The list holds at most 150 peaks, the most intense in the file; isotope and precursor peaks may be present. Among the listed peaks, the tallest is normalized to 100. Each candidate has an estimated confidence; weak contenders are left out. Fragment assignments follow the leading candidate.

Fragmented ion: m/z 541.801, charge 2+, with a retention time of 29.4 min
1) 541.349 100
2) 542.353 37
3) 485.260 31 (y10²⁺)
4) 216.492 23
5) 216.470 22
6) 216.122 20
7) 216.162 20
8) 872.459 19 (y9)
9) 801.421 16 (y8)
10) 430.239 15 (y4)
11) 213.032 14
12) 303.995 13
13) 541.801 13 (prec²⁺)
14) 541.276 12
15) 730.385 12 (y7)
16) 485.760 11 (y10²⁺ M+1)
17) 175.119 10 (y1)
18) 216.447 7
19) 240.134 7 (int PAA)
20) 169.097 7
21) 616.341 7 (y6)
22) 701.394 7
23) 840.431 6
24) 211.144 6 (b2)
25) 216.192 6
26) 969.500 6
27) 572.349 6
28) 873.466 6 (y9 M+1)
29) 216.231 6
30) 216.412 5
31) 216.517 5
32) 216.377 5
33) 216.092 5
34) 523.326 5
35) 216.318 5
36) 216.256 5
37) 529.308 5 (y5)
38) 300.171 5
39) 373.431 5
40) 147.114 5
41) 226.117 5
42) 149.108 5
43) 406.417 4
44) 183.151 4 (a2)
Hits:
* LPAANSVPASR: 0.99
Elemental formula: C46H79N15O15
Calculated mass: 1081.5880 Da
Explained intensity: 30%
Bonds covered: 8 of 10
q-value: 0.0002
Organism: Danio rerio
Order not fixed by the main ion series: P8-S10

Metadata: Taxonomy: Danio rerio. Sample details: material: photoreceptor outer segments (retina); genotype: bbs1 knockout; time: adult, 5 months; extract: sucrose gradient enriched outer segments. Peptides were produced with trypsin as the protease. Spectra were acquired by HCD fragmentation; the instrument was Q Exactive HF.